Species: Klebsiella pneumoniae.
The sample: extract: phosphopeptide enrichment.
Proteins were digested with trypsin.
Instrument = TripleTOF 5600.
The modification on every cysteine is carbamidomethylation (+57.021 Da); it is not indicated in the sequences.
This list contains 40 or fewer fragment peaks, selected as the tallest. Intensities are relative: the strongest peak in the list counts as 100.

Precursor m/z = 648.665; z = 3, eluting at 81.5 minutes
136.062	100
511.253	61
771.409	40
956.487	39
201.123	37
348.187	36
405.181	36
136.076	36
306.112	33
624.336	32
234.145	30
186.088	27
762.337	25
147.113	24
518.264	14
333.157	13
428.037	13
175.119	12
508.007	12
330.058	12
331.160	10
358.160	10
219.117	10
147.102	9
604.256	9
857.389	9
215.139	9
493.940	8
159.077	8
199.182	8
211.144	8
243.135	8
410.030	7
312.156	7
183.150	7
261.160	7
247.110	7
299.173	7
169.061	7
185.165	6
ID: SAM(ox)VLEDLIGQFLYNSK, probability 99%
Elemental formula: C87H138N20O28S
Cleavages seen: 12 of 16
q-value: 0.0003
Order taken from the database: S1-A2, E6-D7, G10-Q11
Fragment ions:
immonium Y: 136.076
y1: 147.113
b2: 159.077
GQ internal: 186.088
LE-CO internal: 215.139
M(ox)V-CO internal: 219.117
y2: 234.145
LE internal: 243.135
M(ox)V internal: 247.110
FL internal: 261.160
IGQ internal: 299.173
b3: 306.112
y3-NH3: 331.160
GQF internal: 333.157
y3: 348.187
LED internal: 358.160
b4: 405.181
y4: 511.253
b5: 518.264
y5: 624.336
b7: 762.337
y6: 771.409
y8: 956.487